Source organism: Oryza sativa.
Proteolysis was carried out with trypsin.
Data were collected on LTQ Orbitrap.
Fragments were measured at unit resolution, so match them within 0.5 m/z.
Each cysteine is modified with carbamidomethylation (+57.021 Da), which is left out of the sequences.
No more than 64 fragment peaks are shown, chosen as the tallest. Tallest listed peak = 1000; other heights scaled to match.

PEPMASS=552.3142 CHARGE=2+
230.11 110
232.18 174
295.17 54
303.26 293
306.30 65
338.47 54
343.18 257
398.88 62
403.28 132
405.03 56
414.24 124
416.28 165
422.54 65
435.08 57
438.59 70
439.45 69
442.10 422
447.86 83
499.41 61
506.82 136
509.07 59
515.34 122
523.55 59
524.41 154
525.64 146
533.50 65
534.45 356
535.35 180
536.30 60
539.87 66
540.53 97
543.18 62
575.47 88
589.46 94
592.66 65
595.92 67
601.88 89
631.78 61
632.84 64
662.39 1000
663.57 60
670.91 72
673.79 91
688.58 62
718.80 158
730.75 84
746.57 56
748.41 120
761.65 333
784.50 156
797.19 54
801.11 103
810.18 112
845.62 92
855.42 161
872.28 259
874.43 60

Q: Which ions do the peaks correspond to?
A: {"232.18": "y(2)", "303.26": "y(3)", "416.28": "y(4)", "515.34": "y(5)", "662.39": "y(6)", "761.65": "y(7)", "230.11": "b(2)", "343.18": "b(3)", "442.10": "b(4)", "589.46": "b(5)", "784.50": "b(7)-NH3", "855.42": "b(8)-NH3", "414.24": "a(4)", "663.57": "y(6) 13C"}

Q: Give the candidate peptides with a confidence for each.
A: DNLVFVLAGR (99%)